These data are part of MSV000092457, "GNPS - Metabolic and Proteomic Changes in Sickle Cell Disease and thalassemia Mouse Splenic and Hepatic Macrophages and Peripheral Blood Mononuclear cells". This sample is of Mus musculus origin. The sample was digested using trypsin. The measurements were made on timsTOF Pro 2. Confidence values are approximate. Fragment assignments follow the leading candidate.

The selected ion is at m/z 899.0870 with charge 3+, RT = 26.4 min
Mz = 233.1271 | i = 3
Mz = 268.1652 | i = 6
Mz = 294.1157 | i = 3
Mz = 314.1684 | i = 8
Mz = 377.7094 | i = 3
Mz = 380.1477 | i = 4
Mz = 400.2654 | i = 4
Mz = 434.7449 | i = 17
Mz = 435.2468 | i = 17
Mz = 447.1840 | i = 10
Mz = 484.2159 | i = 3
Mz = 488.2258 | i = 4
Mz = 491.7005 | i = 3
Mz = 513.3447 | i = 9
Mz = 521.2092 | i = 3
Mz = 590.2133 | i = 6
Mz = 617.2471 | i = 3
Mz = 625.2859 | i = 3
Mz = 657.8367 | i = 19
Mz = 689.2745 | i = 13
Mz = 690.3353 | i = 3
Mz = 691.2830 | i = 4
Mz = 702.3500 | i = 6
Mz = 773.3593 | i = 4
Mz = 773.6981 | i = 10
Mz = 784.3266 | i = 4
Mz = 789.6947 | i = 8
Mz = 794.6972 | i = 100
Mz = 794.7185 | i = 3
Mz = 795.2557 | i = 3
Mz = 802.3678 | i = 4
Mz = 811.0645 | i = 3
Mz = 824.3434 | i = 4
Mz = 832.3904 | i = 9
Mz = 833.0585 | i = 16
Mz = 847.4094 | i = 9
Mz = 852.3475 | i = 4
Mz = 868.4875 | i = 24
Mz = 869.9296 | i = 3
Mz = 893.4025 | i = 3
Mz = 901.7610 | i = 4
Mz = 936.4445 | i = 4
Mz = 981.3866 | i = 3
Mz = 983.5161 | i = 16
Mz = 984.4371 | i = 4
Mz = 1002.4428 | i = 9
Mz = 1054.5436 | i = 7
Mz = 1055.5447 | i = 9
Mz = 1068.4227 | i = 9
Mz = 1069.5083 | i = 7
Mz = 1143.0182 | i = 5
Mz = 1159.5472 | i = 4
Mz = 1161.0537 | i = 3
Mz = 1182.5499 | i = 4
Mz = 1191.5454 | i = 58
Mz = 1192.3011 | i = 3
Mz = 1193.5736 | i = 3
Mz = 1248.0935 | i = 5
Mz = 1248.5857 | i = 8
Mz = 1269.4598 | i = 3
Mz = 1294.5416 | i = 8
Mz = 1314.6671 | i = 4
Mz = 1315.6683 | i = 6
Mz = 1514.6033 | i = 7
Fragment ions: 400.27 [y3], 513.34 [y4], 868.49 [y7], 434.74 [y7^2], 983.52 [y8], 1054.54 [y9], 1314.67 [y11], 657.84 [y11^2], 847.41 [y14^2], 1069.51 [y18^2], 1143.02 [y19^2], 1191.55 [y20^2], 794.70 [y20^3], 1248.09 [y21^2], 832.39 [y21^3], 314.17 [b3], 1002.44 [b9], 1294.54 [b11], 377.71 [y6-17^2], 1159.55 [y20-64^2], 1182.55 [y20-18^2], 984.44 [b9-18], 893.40 [precursor-17^3], 380.15 [int. YES], 447.18 [int. PYAD], 590.21 [int. PM(+15.99)DTE], 435.25 [y7^2 isotope], 1055.54 [y9 isotope], 1248.59 [y21^2 isotope], 1315.67 [y11 isotope]
Proposed sequence: EALPM(+15.99)DTEVYESPYADPEEIRPK [99%]
Formula: C118H179N27O43S
Monoisotopic mass: 2694.2371 Da
Precursor error: +0.8 ppm
Explained intensity: 71%
Cleavages seen: 12 of 22
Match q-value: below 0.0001
Organism: Mus musculus
Neutral mass: 2694.239 Da